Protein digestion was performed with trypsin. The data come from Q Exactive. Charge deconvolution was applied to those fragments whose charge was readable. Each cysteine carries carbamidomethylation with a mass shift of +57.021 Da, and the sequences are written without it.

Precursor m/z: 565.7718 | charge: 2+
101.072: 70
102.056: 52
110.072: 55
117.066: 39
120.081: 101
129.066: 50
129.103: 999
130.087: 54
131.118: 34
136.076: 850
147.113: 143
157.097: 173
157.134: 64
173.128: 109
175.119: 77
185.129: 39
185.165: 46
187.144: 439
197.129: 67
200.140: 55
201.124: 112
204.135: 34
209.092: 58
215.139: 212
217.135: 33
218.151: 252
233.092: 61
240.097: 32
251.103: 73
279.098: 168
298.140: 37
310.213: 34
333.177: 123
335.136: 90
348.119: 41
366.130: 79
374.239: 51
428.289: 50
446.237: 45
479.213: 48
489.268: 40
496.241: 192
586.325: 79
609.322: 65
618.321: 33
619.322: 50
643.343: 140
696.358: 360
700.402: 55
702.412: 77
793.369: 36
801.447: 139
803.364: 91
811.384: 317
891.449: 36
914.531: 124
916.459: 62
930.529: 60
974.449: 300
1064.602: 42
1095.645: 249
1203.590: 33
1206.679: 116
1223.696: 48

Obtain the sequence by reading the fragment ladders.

Precursor: m/z 565.7718; charge: 2+; neutral mass: 1129.529 Da.

y series (read from the C-terminus; start 19.018, water plus a proton):
y1 147.113: +128.095 = K
y2 218.151: +71.038 = A
y3 333.177: +115.026 = D
y4 496.241: +163.064 = Y
y5 609.322: +113.081 = L/I
y6 696.358: +87.036 = S
y7 811.384: +115.026 = D
y8 974.449: +163.065 = Y
MH+ - last y ion: 156.09 = a gap that fits R, or G + V (order open)

Reading, N- to C-terminus: <gap 156.09>YDSLYDAK (unresolved stretches are given as masses). Mass does not tell L from I, so L stands for either.

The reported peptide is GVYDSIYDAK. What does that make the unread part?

GV weighs 156.090, for the gap of 156.09.
Total: 1129.529 Da calculated, 1129.529 Da from the precursor.

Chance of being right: 0.99
Peak annotations:
129.103  a2
130.087  y1-NH3
136.076  imm Y
147.113  y1
157.097  b2
200.140  y2-H2O
201.124  y2-NH3
218.151  y2
251.103  internal YD-CO
279.098  internal YD
333.177  y3
348.119  internal YDS-H2O
366.130  internal YDS
479.213  y4-NH3
496.241  y4
609.322  y5
696.358  y6
793.369  y7-H2O
811.384  y7
974.449  y8